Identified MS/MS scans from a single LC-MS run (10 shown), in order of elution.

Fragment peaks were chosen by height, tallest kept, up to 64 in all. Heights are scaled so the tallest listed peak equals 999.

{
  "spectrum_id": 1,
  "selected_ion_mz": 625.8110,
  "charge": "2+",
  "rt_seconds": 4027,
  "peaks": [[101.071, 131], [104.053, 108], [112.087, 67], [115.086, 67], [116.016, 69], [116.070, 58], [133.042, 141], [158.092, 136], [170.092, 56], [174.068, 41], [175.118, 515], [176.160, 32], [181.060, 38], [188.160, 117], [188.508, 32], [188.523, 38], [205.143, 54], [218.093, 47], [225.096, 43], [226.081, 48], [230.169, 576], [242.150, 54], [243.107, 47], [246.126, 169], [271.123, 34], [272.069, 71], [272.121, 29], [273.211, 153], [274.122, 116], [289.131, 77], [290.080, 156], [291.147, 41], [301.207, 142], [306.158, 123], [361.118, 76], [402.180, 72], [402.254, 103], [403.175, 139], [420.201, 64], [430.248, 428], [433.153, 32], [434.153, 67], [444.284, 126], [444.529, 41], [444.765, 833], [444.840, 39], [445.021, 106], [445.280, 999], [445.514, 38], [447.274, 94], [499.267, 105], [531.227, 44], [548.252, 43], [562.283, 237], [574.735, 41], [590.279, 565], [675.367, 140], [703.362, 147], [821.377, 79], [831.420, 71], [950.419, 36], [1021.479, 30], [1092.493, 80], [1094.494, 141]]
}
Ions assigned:
101.071 immonium Q
104.053 immonium M
112.087 immonium R-NH3
133.042 immonium C(cam)
158.092 y1-NH3
175.118 y1
230.169 cleaved tag
273.211 a1
289.131 y2-NH3
301.207 b1
306.158 y2
402.180 internal C[+57.0215]IQ
402.254 a2
403.175 y3-NH3
420.201 y3
430.248 b2
531.227 y4-NH3
562.283 a3
590.279 b3
675.367 a4
703.362 b4
821.377 y6
831.420 b5
950.419 y7
Match: [+229.1629]-AEC[+57.0215]IQNMR [fairly confident, 95%]
PTMs: a TMT 6/10/11-plex tag on the N-terminus and carbamidomethylation on C3 | Explained intensity: 50% | Cleavages seen: 7 of 7 | Protein: Septin 4a (LOC115594052, A0A671X8T6) | Protein positions: 467-474 | Order taken from the database: none

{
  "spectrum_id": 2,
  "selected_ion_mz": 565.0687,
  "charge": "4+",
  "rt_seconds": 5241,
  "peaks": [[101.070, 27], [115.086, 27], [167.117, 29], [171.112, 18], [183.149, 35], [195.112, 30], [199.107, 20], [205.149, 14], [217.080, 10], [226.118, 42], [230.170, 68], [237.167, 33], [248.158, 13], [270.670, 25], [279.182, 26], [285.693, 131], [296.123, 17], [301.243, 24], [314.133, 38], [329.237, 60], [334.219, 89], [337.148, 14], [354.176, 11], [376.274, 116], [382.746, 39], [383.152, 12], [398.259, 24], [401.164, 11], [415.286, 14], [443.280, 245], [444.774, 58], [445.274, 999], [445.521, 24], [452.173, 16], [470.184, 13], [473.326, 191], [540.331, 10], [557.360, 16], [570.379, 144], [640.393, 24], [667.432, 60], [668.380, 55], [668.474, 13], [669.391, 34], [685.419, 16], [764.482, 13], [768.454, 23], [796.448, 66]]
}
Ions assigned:
101.070 immonium Q
167.117 internal PP-CO
171.112 internal PT-CO
195.112 internal PP
199.107 internal PT
217.080 internal TD
226.118 internal PQ
230.170 cleaved tag
237.167 y2 2+
285.693 y3 2+
296.123 internal PTD-H2O
301.243 a1
314.133 internal PTD
329.237 b1
334.219 y4 2+
354.176 internal PQQ
376.274 y1
382.746 y5 2+
401.164 internal PTDS
415.286 a2
443.280 b2
473.326 y2
540.331 b3
570.379 y3
667.432 y4
764.482 y5
768.454 a5
796.448 b5
Match: [+229.1629]-VNPQQPTDSSPIPPPPK[+229.1629] [confident, 99%]
PTMs: a TMT 6/10/11-plex tag on the N-terminus and a TMT 6/10/11-plex tag on K17 | Explained intensity: 52% | Cleavages seen: 9 of 16 | Protein: Axonemal dynein light intermediate polypeptide 1 (DNALI1, A0A671WG23) | Protein positions: 33-49 | Order taken from the database: P6-I12

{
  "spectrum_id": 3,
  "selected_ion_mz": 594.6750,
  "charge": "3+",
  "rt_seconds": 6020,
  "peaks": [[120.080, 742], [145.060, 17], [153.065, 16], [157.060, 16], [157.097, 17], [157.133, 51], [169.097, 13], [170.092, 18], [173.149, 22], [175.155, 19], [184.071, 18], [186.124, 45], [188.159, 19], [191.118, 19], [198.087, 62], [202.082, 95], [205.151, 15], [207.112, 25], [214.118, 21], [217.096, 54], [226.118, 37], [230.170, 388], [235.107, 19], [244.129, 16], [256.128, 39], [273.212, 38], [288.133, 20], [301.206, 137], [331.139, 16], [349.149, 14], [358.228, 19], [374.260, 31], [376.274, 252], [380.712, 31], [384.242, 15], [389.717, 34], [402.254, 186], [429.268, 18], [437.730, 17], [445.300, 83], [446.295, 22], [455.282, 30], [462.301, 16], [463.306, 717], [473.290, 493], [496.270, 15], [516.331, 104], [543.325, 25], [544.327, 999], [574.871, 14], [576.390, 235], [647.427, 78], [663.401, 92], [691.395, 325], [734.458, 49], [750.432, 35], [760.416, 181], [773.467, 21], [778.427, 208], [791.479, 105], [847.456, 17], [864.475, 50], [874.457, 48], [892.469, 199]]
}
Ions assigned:
120.080 immonium F
145.060 internal GS
157.097 internal VG
184.071 internal SN-H2O
186.124 internal NV-CO
202.082 internal SN
207.112 internal FS-CO
214.118 internal NV
217.096 internal FS-H2O
226.118 internal TAA-H2O
230.170 cleaved tag
235.107 internal FS
244.129 internal TAA
273.212 a1
301.206 b1
331.139 internal FSN-H2O
349.149 internal FSN
374.260 a2
376.274 y1
384.242 b2-H2O
402.254 b2
445.300 a3
455.282 b3-H2O
463.306 y2
473.290 b3
516.331 a4
544.327 b4
576.390 y3
647.427 y4
663.401 a5
691.395 b5
734.458 y5
750.432 a6
760.416 b6-H2O
773.467 y6-H2O
778.427 b6
791.479 y6
864.475 a7
874.457 b7-H2O
892.469 b7
Match: [+229.1629]-ATAAFSNVGSAISK[+229.1629] [confident, 99%]
PTMs: a TMT 6/10/11-plex tag on the N-terminus and a TMT 6/10/11-plex tag on K14 | Explained intensity: 92% | Cleavages seen: 13 of 13 | Protein: Tumor protein D52 (tpd52, A0A671U4S1) | Protein positions: 150-163 | Order taken from the database: none

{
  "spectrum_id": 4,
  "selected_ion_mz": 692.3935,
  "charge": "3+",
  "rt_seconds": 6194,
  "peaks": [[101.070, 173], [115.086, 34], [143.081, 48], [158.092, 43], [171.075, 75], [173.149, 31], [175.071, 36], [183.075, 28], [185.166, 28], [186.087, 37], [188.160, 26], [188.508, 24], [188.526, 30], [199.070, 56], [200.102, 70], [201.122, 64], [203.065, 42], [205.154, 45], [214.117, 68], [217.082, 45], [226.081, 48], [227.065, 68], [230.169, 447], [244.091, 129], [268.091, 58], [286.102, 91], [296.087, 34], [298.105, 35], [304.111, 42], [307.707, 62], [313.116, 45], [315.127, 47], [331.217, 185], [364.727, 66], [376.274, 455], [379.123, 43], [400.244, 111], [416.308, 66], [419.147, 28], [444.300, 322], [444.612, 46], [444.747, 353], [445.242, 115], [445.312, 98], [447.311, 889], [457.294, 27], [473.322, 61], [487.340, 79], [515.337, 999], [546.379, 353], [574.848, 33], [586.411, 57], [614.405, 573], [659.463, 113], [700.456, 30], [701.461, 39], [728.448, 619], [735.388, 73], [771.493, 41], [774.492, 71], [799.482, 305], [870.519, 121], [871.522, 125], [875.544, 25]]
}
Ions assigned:
101.070 immonium Q
115.086 internal AA-CO
143.081 internal AA
158.092 internal NA-CO
175.071 internal DS-CO
186.087 internal NA
199.070 internal TD-H2O
200.102 internal AQ
203.065 internal DS
214.117 internal VN
217.082 internal TD
230.169 cleaved tag
244.091 internal QD
286.102 internal DST-H2O
304.111 internal DST
315.127 internal AQD
331.217 b1
376.274 y1
416.308 a2
444.300 b2
447.311 y2
487.340 a3
515.337 b3
546.379 y3
586.411 a4
614.405 b4
659.463 y4
700.456 a5
728.448 b5
771.493 a6
774.492 y5
799.482 b6
870.519 b7
871.522 b7 isotope
875.544 y6
Match: [+229.1629]-TLAVNAAQDSTDLVAK[+229.1629] [confident, 99%]
PTMs: a TMT 6/10/11-plex tag on the N-terminus and a TMT 6/10/11-plex tag on K16 | Explained intensity: 79% | Cleavages seen: 13 of 15 | Protein: T-complex protein 1 subunit alpha (TCP1, A0A671UZ95) | Protein positions: 454-469 | Order taken from the database: Q8-S10

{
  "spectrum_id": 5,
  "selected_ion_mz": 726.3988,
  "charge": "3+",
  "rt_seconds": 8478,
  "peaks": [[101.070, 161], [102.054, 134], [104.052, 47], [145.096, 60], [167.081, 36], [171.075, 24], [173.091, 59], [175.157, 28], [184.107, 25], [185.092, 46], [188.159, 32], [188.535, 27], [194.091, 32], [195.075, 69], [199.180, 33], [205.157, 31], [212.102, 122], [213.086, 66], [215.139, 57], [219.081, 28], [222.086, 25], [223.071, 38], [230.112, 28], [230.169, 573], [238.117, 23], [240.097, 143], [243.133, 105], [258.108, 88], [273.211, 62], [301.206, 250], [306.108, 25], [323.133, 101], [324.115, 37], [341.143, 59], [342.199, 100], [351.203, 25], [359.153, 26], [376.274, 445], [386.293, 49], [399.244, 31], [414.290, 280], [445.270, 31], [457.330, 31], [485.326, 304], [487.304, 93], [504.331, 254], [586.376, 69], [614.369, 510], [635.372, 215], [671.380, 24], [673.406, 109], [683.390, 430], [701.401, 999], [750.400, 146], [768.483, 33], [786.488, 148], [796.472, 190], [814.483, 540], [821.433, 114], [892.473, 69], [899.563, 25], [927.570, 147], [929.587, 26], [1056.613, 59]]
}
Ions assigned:
101.070 immonium Q
102.054 immonium E
104.052 immonium M
145.096 internal TA-CO
173.091 internal TA
212.102 internal QT-H2O
215.139 internal LE-CO
230.112 internal QT
230.169 cleaved tag
240.097 internal EQ-H2O
243.133 internal LE
258.108 internal EQ
273.211 a1
301.206 b1
341.143 internal EQT-H2O
359.153 internal EQT
376.274 y1
386.293 a2
414.290 b2
457.330 a3
485.326 b3
487.304 y2-NH3
504.331 y2
586.376 a4
614.369 b4
635.372 y3
673.406 a5
683.390 b5-H2O
701.401 b5
750.400 y4
786.488 a6
796.472 b6-H2O
814.483 b6
821.433 y5
892.473 y6
899.563 a7
927.570 b7
1056.613 b8
Match: [+229.1629]-ALAESLLEQTAADMQK[+229.1629] [confident, 99%]
PTMs: a TMT 6/10/11-plex tag on the N-terminus and a TMT 6/10/11-plex tag on K16 | Explained intensity: 88% | Cleavages seen: 14 of 15 | Protein: Tektin (tekt1, A0A671Y4Y0) | Protein positions: 234-249 | Order taken from the database: Q9-T10

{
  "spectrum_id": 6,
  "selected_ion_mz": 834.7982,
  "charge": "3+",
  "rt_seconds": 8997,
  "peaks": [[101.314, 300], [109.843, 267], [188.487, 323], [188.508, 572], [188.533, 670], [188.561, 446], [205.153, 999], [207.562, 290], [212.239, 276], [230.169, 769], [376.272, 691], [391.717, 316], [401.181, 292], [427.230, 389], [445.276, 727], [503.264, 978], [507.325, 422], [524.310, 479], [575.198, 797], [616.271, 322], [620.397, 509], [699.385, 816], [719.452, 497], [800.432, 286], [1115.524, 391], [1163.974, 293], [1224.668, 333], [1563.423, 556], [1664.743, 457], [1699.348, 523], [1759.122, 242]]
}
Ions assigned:
230.169 cleaved tag
376.272 y1
503.264 b3
620.397 y3
699.385 b5
719.452 y4
800.432 b6
1115.524 b9
Match: [+229.1629]-SGEPVTAEDLGVSGALAVLMK[+229.1629] [fairly confident, 90%]
PTMs: a TMT 6/10/11-plex tag on the N-terminus and a TMT 6/10/11-plex tag on K21 | Explained intensity: 32% | Cleavages seen: 7 of 20 | Protein: Monofunctional C1-tetrahydrofolate synthase, mitochondrial (MTHFD1L, A0A671WI27) | Protein positions: 634-654 | Order taken from the database: S1-E3, P4-V5, A7-D9, L10-A17, L19-M20

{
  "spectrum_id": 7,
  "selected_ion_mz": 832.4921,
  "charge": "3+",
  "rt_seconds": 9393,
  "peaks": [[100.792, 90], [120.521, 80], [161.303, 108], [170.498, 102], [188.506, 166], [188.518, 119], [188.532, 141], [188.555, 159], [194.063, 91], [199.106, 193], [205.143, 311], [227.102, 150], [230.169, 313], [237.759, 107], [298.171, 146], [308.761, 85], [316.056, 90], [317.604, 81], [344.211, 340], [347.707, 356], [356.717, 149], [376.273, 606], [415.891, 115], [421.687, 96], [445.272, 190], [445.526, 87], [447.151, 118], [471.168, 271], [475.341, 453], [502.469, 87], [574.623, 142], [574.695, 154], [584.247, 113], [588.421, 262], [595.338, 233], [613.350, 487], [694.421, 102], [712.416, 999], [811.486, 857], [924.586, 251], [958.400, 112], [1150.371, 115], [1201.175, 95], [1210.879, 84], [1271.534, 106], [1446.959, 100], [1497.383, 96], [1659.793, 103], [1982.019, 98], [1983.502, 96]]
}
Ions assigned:
199.106 internal PE-CO
227.102 internal PE
230.169 cleaved tag
344.211 b1
376.273 y1
471.168 internal PEED
475.341 y2
584.247 internal PEEDI
588.421 y3
595.338 b4-H2O
613.350 b4
712.416 b5
811.486 b6
Match: [+229.1629]-NPATVVLLLSSPEEDILVK[+229.1629] [fairly confident, 90%]
PTMs: a TMT 6/10/11-plex tag on the N-terminus and a TMT 6/10/11-plex tag on K19 | Explained intensity: 53% | Cleavages seen: 7 of 18 | Protein: Armadillo repeat containing 3 (ARMC3, A0A671WHB7) | Protein positions: 26-44 | Order taken from the database: P2-T4, L7-I16

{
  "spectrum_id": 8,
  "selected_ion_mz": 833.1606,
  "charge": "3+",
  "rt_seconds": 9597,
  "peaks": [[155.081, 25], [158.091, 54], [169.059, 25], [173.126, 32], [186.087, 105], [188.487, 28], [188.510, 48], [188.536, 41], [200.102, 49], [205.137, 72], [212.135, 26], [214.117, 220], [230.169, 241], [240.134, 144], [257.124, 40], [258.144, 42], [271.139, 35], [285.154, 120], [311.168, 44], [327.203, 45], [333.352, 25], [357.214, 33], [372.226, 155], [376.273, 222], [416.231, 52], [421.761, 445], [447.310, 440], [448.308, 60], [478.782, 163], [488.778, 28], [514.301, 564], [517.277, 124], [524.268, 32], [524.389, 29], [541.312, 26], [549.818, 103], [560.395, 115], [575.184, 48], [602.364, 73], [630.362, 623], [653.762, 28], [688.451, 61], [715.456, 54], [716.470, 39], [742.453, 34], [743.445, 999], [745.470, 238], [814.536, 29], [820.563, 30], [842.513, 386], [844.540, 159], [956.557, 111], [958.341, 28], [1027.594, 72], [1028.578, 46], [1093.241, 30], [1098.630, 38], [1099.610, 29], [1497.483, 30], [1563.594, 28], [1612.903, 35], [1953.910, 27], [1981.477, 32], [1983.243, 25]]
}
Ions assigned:
158.091 internal NA-CO
186.087 internal NA
200.102 internal AAG
214.117 internal VN
230.169 cleaved tag
240.134 internal VGT-H2O
257.124 internal NAA
258.144 internal VGT
271.139 internal AAAG
285.154 internal VNA
327.203 internal LVN
357.214 internal VGTV
376.273 y1
416.231 b2
447.310 y2
448.308 y2 isotope
517.277 b3
560.395 y3
602.364 a4
630.362 b4
688.451 y4
715.456 a5
716.470 a5 isotope
743.445 b5
745.470 y5
842.513 b6
844.540 y6
956.557 b7
1027.594 b8
1098.630 b9
Match: [+229.1629]-GETLLVNAAAGAVGTVVGQIAK[+229.1629] [confident, 99%]
PTMs: a TMT 6/10/11-plex tag on the N-terminus and a TMT 6/10/11-plex tag on K22 | Explained intensity: 68% | Cleavages seen: 14 of 21 | Protein: Prostaglandin reductase 1 (PTGR1, A0A671UGX6) | Protein positions: 158-179 | Order taken from the database: G1-E2, A10-V16

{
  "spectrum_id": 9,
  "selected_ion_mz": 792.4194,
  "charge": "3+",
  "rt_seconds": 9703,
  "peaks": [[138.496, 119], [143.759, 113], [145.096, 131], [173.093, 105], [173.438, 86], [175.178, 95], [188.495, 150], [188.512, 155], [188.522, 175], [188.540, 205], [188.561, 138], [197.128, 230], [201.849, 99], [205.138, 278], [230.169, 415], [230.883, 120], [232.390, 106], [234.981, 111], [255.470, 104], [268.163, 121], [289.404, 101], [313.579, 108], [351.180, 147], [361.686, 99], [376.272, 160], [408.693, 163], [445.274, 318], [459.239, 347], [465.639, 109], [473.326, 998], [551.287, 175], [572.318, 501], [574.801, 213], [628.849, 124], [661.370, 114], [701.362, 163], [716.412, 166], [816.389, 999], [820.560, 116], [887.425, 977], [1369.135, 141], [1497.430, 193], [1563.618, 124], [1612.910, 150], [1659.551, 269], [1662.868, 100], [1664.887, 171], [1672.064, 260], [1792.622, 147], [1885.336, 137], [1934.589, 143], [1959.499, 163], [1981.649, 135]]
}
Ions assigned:
230.169 cleaved tag
376.272 y1
459.239 b3
473.326 y2
572.318 b4
628.849 y10-H2O 2+
701.362 b5
716.412 y4
816.389 b6
887.425 b7
Match: [+229.1629]-GGDLEDAITAAITAMNEPK[+229.1629] [fairly confident, 90%]
PTMs: a TMT 6/10/11-plex tag on the N-terminus and a TMT 6/10/11-plex tag on K19 | Explained intensity: 43% | Cleavages seen: 8 of 18 | Protein: Heterochromatin protein 1-binding protein 3 (HP1BP3, A0A671YHR3) | Protein positions: 312-330 | Order taken from the database: G1-D3, I8-M15, N16-E17

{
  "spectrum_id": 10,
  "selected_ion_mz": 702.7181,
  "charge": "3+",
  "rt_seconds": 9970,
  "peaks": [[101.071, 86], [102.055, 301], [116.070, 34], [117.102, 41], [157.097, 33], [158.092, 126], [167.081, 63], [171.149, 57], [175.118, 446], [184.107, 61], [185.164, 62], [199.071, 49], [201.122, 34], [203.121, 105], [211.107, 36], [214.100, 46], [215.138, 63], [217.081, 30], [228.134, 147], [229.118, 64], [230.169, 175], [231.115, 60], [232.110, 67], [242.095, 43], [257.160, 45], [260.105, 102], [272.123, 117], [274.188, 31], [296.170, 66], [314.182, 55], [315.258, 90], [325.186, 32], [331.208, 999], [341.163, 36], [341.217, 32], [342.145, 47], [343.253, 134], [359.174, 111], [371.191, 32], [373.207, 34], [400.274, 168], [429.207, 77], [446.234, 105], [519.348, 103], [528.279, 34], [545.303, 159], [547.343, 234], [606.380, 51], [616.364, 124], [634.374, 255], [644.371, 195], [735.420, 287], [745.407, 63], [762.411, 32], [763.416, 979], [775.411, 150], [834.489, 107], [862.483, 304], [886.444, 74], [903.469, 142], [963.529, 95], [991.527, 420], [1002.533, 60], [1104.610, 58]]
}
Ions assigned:
101.071 immonium Q
102.055 immonium E
157.097 internal GV
158.092 y1-NH3
175.118 y1
199.071 internal SE-H2O
201.122 internal EV-CO
203.121 internal MV-CO
211.107 internal EV-H2O
217.081 internal SE
228.134 internal VQ
229.118 internal EV
230.169 cleaved tag
231.115 internal MV
232.110 internal QM-CO
257.160 y2-NH3
260.105 internal QM
272.123 internal VDG
274.188 y2
314.182 y3-NH3
315.258 a1
331.208 y3
341.217 internal LVQ
343.253 b1
359.174 internal VQM
371.191 internal VVDG
400.274 b2
429.207 y4-NH3
446.234 y4
519.348 a3
528.279 y5-NH3
545.303 y5
547.343 b3
606.380 a4
616.364 b4-H2O
634.374 b4
644.371 y6
735.420 a5
745.407 b5-H2O
763.416 b5
775.411 y7
834.489 a6
862.483 b6
886.444 y8-NH3
903.469 y8
963.529 a7
991.527 b7
1002.533 y9
1104.610 b8
Match: [+229.1629]-LGFSEVELVQMVVDGVR [confident, 99%]
PTMs: a TMT 6/10/11-plex tag on the N-terminus | Explained intensity: 92% | Cleavages seen: 16 of 16 | Protein: creatine kinase (CKB, A0A671XBF3) | Protein positions: 348-364 | Order taken from the database: none

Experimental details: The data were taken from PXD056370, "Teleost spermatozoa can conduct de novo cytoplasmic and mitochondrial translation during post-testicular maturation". The sample comes from Sparus aurata. Proteins were cut into peptides with trypsin. Dissociation method: HCD.